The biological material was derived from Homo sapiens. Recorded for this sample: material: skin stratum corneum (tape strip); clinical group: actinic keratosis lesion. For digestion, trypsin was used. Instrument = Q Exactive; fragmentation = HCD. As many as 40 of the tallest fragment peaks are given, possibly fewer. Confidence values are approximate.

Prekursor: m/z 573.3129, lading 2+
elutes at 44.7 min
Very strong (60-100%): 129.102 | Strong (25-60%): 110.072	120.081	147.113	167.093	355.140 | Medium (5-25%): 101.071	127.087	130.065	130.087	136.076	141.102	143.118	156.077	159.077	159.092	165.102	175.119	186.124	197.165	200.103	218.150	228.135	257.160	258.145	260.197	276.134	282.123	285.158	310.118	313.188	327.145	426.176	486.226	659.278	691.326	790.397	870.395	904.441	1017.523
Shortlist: {"KLNVTE(+57.02)QEK": "35%"}
Explained peaks: y1-H2O 129.102, y1 147.113, y1-NH3 130.087, y7 904.441, y2-H2O 258.145, y8 1017.523, imm(Q) 101.071, y5 691.326, y6 790.397